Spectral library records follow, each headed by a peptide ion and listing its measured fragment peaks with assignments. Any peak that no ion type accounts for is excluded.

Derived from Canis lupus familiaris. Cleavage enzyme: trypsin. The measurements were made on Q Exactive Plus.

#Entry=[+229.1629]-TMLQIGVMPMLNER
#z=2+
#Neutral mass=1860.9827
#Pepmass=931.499
m/e	Height	ion
101.071	0.146	immonium Q
112.087	0.077	immonium R-NH3
158.092	0.077	y1-NH3
175.119	0.375	y1
230.170	1.000	tag ion
303.222	0.110	a1
331.220	0.243	b1
401.176	0.059	y3-NH3
462.258	0.230	b2
575.341	0.140	b3
703.403	0.273	b4
742.360	0.063	y6-NH3
759.379	0.149	y6
816.479	0.112	b5
873.497	0.125	b6
890.414	0.060	y7
922.982	0.081	parent-NH3++
972.571	0.109	b7
1046.502	0.208	y9
1103.603	0.152	b8
1159.576	0.153	y10
1287.646	0.132	y11
Posterior probability: 0.99

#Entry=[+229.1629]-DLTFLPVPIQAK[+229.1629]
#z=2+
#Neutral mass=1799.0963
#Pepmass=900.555
m/e	Height	ion
101.071	0.142	immonium Q
120.081	0.421	immonium F
169.134	0.092	internal-PV-CO
183.149	0.120	internal-LP-CO
197.129	0.098	internal-PV
211.145	0.103	internal-LP
230.170	1.000	tag ion
249.125	0.111	internal-TF
339.204	0.142	internal-PIQ
345.197	0.464	b1
376.276	0.829	y1
430.286	0.182	a2
447.312	0.261	y2
458.280	0.298	b2
541.317	0.121	b3-H2O
558.342	0.079	y3-NH3
559.329	0.616	b3
575.371	0.285	y3
678.405	0.249	a4
706.396	0.725	b4
785.509	0.816	y5
791.485	0.152	a5
819.482	0.813	b5
916.542	0.086	b6
981.627	0.705	y7
1015.609	0.248	b7
1094.716	0.110	y8
Posterior probability: 0.99